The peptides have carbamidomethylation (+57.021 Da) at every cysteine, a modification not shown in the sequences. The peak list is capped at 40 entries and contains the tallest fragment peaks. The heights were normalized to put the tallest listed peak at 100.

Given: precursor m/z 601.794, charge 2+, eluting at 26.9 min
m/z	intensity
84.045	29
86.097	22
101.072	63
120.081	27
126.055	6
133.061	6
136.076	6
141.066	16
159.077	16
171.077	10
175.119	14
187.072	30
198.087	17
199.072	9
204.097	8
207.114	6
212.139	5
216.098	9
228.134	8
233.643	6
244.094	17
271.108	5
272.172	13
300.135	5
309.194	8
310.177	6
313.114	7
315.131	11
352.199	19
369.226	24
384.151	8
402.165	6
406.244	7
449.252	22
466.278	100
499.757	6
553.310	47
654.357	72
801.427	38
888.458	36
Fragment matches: 175.119 = y1 +R, 272.172 = y2 +P, 369.226 = y3 +P, 466.278 = y4 +P, 553.310 = y5 +S, 654.357 = y6 +T, 801.427 = y7 +F, 888.458 = y8 +S, 187.072 = b2 +AD, 315.131 = b3 +Q, 402.165 = b4 +S, 352.199 = y3-NH3, 449.252 = y4-NH3, 499.757 = y9-H2O 2+, 384.151 = b4-H2O, 159.077 = a2, 198.087 = internal QS-H2O, 216.098 = internal QS, 244.094 = internal DQ, 84.045 = Imm-Q-NH3, 101.072 = Imm-Q, 120.081 = Imm-F
Suggested sequence: ADQSFTSPPPR 99%
PTMs: none
Calculated monoisotopic mass: 1201.5728 Da
Intensity explained: 81%
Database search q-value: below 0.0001
Order not fixed by the main ion series: A1-D2

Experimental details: organism=Homo sapiens. Experimental condition: strain: Flp-In T-REx HEK293; material: cell lysate; genotype: stable expression of EGFP-CALCOCO1; treatment: bait: EGFP-CALCOCO1; extract: GFP immunoprecipitate. Proteins were digested with trypsin. The instrument in this experiment was Q Exactive; ions were fragmented by HCD.